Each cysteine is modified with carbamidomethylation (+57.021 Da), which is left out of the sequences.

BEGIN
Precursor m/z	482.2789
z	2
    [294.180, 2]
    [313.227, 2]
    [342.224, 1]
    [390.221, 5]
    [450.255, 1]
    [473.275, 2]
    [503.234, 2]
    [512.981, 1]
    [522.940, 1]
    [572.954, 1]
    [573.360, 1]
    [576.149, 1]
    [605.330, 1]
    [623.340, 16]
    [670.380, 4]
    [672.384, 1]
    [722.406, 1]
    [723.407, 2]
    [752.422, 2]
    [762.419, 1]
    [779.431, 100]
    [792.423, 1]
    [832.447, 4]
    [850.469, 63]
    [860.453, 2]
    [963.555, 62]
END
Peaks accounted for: 294.180: y2 | 623.340: y4 | 722.406: y5 | 779.431: y6 | 390.221: y6²⁺ | 850.469: y7 | 670.380: b6 | 605.330: y4-H2O | 832.447: y7-H2O | 473.275: parent-H2O²⁺ | 963.555: parent
Call: LAGVK[hydroxyisobutyryl]DFK - 85% / other - 15%
Modified residues: hydroxyisobutyrylation on K5 | Calculated mass: 962.5437 Da | Bond coverage: 5 of 7 | Organism: Mus musculus | Order taken from the database: K5-D6, F7-K8

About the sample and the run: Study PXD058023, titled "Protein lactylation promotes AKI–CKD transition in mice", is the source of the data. Organism: Mus musculus. Experimental condition: material: kidney. The digest was prepared with trypsin. Instrument used: timsTOF Pro. Fragment m/z values are singly charged equivalents where a charge could be assigned, and as recorded otherwise.